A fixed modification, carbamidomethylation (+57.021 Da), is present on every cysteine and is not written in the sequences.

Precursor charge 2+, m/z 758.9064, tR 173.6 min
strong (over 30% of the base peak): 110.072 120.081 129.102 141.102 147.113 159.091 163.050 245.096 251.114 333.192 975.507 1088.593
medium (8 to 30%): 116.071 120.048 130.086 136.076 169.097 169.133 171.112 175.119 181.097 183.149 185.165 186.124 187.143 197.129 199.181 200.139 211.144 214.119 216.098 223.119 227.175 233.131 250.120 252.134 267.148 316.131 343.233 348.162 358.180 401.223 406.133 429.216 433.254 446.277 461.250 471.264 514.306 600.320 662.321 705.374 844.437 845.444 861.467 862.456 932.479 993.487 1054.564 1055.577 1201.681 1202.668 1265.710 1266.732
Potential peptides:
1. APM(+15.99)ILNGVCVIWK - 0.99
Mods: oxidation on M3; Elemental formula: C69H113N17O17S2; Mass error: +2.7 ppm; Explained intensity: 39%; Cleavages seen: 9 of 12; Protein's organism: Taeniopygia guttata; Neutral mass: 1515.798 Da; Residues the ladder does not order: A1-P2, G7-V8, C9-V10
Annotated peaks:
147.113: y(1)
333.192: y(2)
446.277: y(3)
705.374: y(5)
861.467: y(7)
975.507: y(8)
1088.593: y(9)
1201.681: y(10)
169.097: b(2)
316.131: b(3)
429.216: b(4)
129.102: y(1)-H2O
130.086: y(1)-NH3
844.437: y(7)-NH3
252.134: b(3)-CH4SO
141.102: a(2)
401.223: a(4)
358.180: int PM(+15.99)I
471.264: int PM(+15.99)IL
159.091: imm. W

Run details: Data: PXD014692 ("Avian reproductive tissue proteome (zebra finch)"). The material is from Taeniopygia guttata. The study characterises the germline-restricted chromosome (GRC) of the zebra finch and tests whether GRC-linked gene paralogs are translated. Testes from seven males and ovaries from two females were analysed by gel-fractionated shotgun proteomics, searching for peptides specific to GRC-linked versus autosomal paralogs. The sample: run type: fraction series; extract: RIPA buffer protein extract, SDS-PAGE in-gel tryptic digest. The protease used was trypsin. Measured on Q Exactive (HCD).